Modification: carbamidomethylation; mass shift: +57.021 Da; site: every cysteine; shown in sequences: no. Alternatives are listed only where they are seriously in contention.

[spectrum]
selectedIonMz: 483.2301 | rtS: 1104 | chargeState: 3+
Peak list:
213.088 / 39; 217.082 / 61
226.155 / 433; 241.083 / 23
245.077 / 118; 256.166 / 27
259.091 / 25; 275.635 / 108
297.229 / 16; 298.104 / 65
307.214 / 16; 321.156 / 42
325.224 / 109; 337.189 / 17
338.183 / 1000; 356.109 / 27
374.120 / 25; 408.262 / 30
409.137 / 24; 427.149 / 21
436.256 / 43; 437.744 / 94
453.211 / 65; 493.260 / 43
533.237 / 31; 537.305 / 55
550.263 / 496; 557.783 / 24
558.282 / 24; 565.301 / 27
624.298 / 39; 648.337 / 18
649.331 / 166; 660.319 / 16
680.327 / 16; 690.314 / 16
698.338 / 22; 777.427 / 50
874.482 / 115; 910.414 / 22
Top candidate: EADEEPKVPDYR (near certain)
Mods: none
Calculated mass: 1446.6627 Da
Error: +4.0 ppm
Organism: Galleria mellonella
Explained peaks:
| m/z | ion |
|---|---|
| 338.183 | y2 |
| 453.211 | y3 |
| 550.263 | y4 |
| 275.635 | y4^2 |
| 649.331 | y5 |
| 777.427 | y6 |
| 874.482 | y7 |
| 437.744 | y7^2 |
| 624.298 | y10^2 |
| 321.156 | y2-17 |
| 533.237 | y4-17 |
| 493.260 | y8-18^2 |
| 557.783 | y9-18^2 |
| 298.104 | b3-18 |
| 427.149 | b4-18 |
| 213.088 | int. PD |
| 217.082 | int. DE-28 |
| 226.155 | int. PK |
| 241.083 | int. EE-18 |
| 245.077 | int. DE |
| 259.091 | int. EE |
| 325.224 | int. PKV |
| 356.109 | int. DEE-18 |
| 374.120 | int. DEE |
| 537.305 | int. PKVPD |
| 558.282 | y9-18^2 M+1 |

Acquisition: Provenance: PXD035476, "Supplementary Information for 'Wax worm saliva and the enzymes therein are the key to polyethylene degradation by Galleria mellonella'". Biological source: Galleria mellonella. Recorded for this sample: material: saliva; time: larva; medium: beeswax. The peptides result from digestion with trypsin. The instrument was Q Exactive HF.